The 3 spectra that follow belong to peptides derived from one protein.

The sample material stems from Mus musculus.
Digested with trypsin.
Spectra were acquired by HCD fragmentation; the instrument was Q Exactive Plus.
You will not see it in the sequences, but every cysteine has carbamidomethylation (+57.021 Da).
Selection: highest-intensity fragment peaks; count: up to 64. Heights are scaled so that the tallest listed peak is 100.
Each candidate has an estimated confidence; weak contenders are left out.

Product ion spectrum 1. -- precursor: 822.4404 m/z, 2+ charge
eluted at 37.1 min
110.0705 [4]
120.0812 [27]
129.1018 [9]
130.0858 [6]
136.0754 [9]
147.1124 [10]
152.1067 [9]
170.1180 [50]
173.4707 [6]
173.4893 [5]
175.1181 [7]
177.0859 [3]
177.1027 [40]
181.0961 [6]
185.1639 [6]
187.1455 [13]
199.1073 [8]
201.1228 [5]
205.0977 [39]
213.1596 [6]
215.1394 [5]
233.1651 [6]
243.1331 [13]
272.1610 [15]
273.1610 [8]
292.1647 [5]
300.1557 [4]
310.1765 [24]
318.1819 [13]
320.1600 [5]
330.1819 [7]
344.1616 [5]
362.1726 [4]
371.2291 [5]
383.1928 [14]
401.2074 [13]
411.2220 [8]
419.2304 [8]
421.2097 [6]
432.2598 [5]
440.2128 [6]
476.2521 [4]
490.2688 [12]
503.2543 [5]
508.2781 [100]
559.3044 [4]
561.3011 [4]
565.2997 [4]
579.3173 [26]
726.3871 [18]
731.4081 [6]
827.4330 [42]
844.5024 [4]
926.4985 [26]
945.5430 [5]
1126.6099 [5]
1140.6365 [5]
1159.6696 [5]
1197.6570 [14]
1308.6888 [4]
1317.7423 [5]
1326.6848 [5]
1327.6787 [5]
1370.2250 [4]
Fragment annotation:
147.1124 → y1 +K
310.1765 → y2 +Y
411.2220 → y3 +T
508.2781 → y4 +P
579.3173 → y5 +A
726.3871 → y6 +F
827.4330 → y7 +T
926.4985 → y8 +V
1140.6365 → y9 +K(+86.04)
1197.6570 → y10 +G
1326.6848 → y11 +E
205.0977 → b2 +GF
318.1819 → b3 +L
129.1018 → y1-H2O
130.0858 → y1-NH3
292.1647 → y2-H2O
490.2688 → y4-H2O
561.3011 → y5-H2O
1308.6888 → y11-H2O
177.1027 → a2
181.0961 → internal PT-H2O
199.1073 → internal PT
201.1228 → internal VT
215.1394 → internal LE-CO
243.1331 → internal LE
272.1610 → internal GK(+86.04)
300.1557 → internal LEG
320.1600 → internal TFA
344.1616 → internal PTY-H2O
362.1726 → internal PTY
371.2291 → internal GK(+86.04)V
383.1928 → internal EGK(+86.04)-H2O
401.2074 → internal EGK(+86.04)
419.2304 → internal VTFA
120.0812 → Imm-F
136.0754 → Imm-Y
1327.6787 → y11 M+1
Call: GFLEGK(+86.04)VTFAPTYK
ID confidence: fairly high

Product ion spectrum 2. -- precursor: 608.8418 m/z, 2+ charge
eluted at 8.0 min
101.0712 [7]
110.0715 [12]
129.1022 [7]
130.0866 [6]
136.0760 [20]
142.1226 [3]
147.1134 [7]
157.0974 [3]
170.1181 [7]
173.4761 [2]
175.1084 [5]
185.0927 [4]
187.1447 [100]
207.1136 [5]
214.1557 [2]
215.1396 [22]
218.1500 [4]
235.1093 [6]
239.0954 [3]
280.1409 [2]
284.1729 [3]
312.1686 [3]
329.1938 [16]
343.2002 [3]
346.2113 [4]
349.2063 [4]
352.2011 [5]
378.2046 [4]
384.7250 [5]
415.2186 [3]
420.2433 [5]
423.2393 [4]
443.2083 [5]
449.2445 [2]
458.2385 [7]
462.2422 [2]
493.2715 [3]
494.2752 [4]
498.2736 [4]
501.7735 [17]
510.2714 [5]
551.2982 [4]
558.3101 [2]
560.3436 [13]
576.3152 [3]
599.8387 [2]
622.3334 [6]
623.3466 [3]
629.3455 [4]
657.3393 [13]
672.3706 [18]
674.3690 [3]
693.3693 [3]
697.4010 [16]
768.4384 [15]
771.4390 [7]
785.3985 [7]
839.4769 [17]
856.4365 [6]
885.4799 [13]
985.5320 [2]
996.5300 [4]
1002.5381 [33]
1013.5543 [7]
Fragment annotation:
147.1134 → y1 +K
218.1500 → y2 +A
346.2113 → y3 +Q
560.3436 → y4 +K(+86.04)
697.4010 → y5 +H
349.2063 → y5(2+)
768.4384 → y6 +A
384.7250 → y6(2+)
839.4769 → y7 +A
420.2433 → y7(2+)
1002.5381 → y8 +Y
501.7735 → y8(2+)
558.3101 → y9(2+) +I
215.1396 → b2 +TI
378.2046 → b3 +Y
449.2445 → b4 +A
657.3393 → b6 +AH
129.1022 → y1-H2O
130.0866 → y1-NH3
187.1447 → a2
629.3455 → a6
599.8387 → p-H2O(2+)
207.1136 → internal YA-CO
235.1093 → internal YA
280.1409 → internal AAH
343.2002 → internal K(+86.04)Q
352.2011 → internal HK(+86.04)
423.2393 → internal AHK(+86.04)
443.2083 → internal YAAH
494.2752 → internal AAHK(+86.04)
551.2982 → internal AHK(+86.04)Q
101.0712 → Imm-Q
110.0715 → Imm-H
136.0760 → Imm-Y
Call: TIYAAHK(+86.04)QAK
ID confidence: fairly high

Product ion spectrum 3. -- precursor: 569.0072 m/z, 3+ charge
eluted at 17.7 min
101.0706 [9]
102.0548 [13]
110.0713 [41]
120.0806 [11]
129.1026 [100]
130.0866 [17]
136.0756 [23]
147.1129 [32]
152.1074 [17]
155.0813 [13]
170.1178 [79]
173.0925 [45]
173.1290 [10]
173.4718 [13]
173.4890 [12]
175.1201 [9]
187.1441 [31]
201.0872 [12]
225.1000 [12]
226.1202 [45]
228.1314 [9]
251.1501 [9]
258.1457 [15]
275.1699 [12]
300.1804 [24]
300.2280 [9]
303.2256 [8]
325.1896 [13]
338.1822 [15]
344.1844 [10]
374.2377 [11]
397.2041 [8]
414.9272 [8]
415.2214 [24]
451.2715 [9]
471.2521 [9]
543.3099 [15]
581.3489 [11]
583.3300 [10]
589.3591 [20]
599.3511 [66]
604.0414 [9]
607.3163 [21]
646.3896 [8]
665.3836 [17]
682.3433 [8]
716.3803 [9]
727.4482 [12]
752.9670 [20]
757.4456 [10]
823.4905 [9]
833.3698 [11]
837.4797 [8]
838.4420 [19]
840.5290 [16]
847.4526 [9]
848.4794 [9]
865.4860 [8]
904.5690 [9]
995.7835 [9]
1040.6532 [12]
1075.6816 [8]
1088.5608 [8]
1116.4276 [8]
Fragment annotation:
147.1129 → y1 +K
275.1699 → y2 +Q
374.2377 → y3 +V
599.3511 → y5 +PQ
300.1804 → y5(2+)
727.4482 → y6 +K
840.5290 → y7 +L
1040.6532 → y9 +SI
589.3591 → y10(2+) +H
752.9670 → y12(2+) +K(+86.04)L
201.0872 → b2 +AE
415.2214 → b3 +K(+86.04)
865.4860 → b7
129.1026 → y1-H2O
130.0866 → y1-NH3
258.1457 → y2-NH3
823.4905 → y7-NH3
397.2041 → b3-H2O
173.0925 → a2
837.4797 → a7
325.1896 → internal PQV
338.1822 → internal LHS
101.0706 → Imm-Q
102.0548 → Imm-E
110.0713 → Imm-H
Call: AEK(+86.04)LHSILKPQVQK
ID confidence: fairly high

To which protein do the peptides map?
Synaptojanin-1 (Synj1, Q8CHC4).